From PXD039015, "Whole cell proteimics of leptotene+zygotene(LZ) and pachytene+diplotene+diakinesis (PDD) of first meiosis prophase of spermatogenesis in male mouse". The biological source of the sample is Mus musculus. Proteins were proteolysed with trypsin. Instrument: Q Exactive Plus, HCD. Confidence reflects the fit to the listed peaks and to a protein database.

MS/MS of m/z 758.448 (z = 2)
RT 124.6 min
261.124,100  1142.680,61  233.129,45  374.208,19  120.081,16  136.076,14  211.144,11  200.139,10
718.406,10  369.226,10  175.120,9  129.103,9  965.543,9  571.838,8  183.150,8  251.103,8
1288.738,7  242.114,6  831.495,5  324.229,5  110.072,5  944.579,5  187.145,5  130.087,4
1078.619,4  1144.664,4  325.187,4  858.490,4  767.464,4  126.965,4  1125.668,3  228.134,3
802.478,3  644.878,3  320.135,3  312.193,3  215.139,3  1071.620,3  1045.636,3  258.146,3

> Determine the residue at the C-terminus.
K, lysine.

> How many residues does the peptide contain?
13 residues in total.

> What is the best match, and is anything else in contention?
PYIPTLITQLTQK - 0.99

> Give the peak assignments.
129.103 [y1-H2O], 130.087 [y1-NH3], 136.076 [imm Y], 183.150 [internal-IP-CO], 187.145 [internal-TL-CO], 211.144 [internal-IP], 215.139 [internal-TL], 233.129 [a2], 258.146 [y2-NH3], 261.124 [b2], 312.193 [internal-IPT], 374.208 [b3], 571.838 [y10++], 718.406 [y6], 831.495 [y7], 944.579 [y8], 1045.636 [y9], 1142.680 [y10]

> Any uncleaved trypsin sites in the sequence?
No site was missed.

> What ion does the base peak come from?
Ion: b2. m/z: 261.124. Corresponds to the first 2 residues (PY), charge 1+.

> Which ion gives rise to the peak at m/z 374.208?
The ion at m/z 374.208 is b3, corresponding to the first 3 residues (PYI), charge 1+.